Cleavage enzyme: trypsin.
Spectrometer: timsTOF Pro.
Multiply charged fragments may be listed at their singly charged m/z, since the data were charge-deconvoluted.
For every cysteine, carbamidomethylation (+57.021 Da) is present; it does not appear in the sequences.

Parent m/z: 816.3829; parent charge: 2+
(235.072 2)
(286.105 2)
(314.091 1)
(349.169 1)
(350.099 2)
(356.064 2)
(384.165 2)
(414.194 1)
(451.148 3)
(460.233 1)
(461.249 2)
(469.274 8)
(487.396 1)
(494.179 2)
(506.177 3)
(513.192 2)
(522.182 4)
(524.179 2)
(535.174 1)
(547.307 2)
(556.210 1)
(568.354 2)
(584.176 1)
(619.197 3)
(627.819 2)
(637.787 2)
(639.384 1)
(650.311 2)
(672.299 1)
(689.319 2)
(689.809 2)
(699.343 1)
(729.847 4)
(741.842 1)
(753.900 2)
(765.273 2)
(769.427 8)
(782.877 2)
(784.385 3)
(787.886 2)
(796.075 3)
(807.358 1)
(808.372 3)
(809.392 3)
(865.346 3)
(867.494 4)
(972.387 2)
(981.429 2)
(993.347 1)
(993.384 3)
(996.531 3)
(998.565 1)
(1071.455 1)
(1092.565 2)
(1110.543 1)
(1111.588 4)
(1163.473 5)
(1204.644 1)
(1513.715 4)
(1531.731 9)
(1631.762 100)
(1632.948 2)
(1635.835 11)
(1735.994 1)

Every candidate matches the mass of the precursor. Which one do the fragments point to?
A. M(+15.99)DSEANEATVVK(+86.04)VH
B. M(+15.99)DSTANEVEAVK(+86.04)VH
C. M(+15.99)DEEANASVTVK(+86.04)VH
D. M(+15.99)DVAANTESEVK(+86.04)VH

B (M(+15.99)DSTANEVEAVK(+86.04)VH). b and y ions matched: 5 for A, 12 for B, 4 for C and 4 for D.

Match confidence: highly likely
Labelled peaks: 469.274 y3, 568.354 y4, 639.384 y5, 867.494 y7, 996.531 y8, 350.099 b3, 451.148 b4, 522.182 b5, 765.273 b7, 993.384 b9, 1163.473 b11, 689.319 b12^2, 1092.565 y9-18, 286.105 b3-64, 619.197 b6-17, 729.847 b13-18^2, 235.072 a2, 784.385 p-64^2, 1631.762 p